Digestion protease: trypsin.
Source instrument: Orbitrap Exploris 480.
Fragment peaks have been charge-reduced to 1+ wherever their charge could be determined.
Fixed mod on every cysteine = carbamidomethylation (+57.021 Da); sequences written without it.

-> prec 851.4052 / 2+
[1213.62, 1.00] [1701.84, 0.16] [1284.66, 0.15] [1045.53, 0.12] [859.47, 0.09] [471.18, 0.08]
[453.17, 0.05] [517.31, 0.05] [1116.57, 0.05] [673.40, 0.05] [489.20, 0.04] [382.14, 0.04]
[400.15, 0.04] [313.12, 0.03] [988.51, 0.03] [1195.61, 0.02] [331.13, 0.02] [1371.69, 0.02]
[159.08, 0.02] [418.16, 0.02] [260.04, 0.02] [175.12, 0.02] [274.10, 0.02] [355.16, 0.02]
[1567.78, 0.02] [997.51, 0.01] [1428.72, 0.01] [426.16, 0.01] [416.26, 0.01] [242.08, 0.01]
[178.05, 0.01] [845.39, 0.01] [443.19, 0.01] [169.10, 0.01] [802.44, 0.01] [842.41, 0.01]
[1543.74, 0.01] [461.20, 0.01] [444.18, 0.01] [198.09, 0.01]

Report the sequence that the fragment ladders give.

The uncharged mass of the precursor at m/z 851.4052 (2+) is 1700.796 Da.

Reading the y ions from the C-terminus, with water plus a proton (19.018) as the start:
y1 175.12: +156.10 = R
y3 416.26: +241.14 = a gap that could be L/I + Q
y4 517.31: +101.05 = T
y ion 673.40: +156.09 = a gap that could be R, or G + V
y ion 802.44: +129.04 = E
y ion 859.47: +57.03 = G
y ion 988.51: +129.04 = E
y ion 1045.53: +57.02 = G
y ion 1116.57: +71.04 = A
y ion 1213.62: +97.05 = P
y ion 1284.66: +71.04 = A
y ion 1371.69: +87.03 = S
y ion 1428.72: +57.03 = G
y ion 1543.74: +115.02 = D
Last y -> MH+ (whole peptide): 158.06 = a gap that could be A + S, or G + T

b ladder, starting at 1.007 for a proton, read from the N-terminus:
b2 159.08: +158.07 = a gap that could be A + S, or G + T
b3 274.10: +115.02 = D
b4 331.13: +57.03 = G
b5 418.16: +87.03 = S
b6 489.20: +71.04 = A

Partial sequence: {158.07}DGSAPAGEGE{156.09}T{241.14}R.

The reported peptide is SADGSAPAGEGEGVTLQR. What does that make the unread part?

Gap 158.07 -> SA (158.069)
Gap 156.09 -> GV (156.090)
Gap 241.14 -> LQ (241.143)
The peptide's calculated mass is 1700.797 Da.

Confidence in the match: confident, 99%
Annotated peaks: 159.08: b2 | 169.10: int(AP) | 175.12: y1 | 274.10: b3 | 313.12: b4-H2O | 331.13: b4 | 355.16: int(PAGE) | 400.15: b5-H2O | 416.26: y3 | 418.16: b5 | 461.20: a6 | 471.18: b6-H2O | 489.20: b6 | 517.31: y4 | 673.40: y6 | 802.44: y7 | 842.41: p-H2O++ | 859.47: y8 | 988.51: y9 | 1045.53: y10 | 1116.57: y11 | 1195.61: y12-H2O | 1213.62: y12 | 1284.66: y13 | 1371.69: y14 | 1428.72: y15 | 1543.74: y16